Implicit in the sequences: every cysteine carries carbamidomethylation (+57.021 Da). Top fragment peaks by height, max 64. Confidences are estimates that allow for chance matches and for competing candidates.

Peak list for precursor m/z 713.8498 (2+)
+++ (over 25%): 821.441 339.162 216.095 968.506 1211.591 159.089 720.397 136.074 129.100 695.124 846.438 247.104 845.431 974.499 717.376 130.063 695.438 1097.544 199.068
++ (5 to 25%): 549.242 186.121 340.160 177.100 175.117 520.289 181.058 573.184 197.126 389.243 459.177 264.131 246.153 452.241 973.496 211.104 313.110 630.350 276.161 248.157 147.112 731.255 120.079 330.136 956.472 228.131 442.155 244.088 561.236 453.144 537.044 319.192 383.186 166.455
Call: SQNEFTSIMLTR (prob. 0.99)
Chemical formula: C60H99N17O21S
Calculated monoisotopic mass: 1425.6922 Da
Precursor mass error: -5.0 ppm
Intensity explained: 40%
Cleavages seen: 9 of 11
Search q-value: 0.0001
Observed mass: 1425.685 Da
Order not fixed by the main ion series: S1-Q2, S7-I8
Assignments:
y1: 175.117
y2: 276.161
y3: 389.243
y4: 520.289
y6: 720.397
y7: 821.441
y8: 968.506
y9: 1097.544
y10: 1211.591
b2: 216.095
b3: 330.136
b4: 459.177
b2-NH3: 199.068
b3-NH3: 313.110
b4-NH3: 442.155
imm. F: 120.079

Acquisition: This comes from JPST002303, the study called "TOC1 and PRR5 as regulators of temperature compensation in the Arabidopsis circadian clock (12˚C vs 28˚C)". organism=Arabidopsis thaliana. The protease here was trypsin. Mass spectrometer Orbitrap Exploris 480, fragmentation HCD.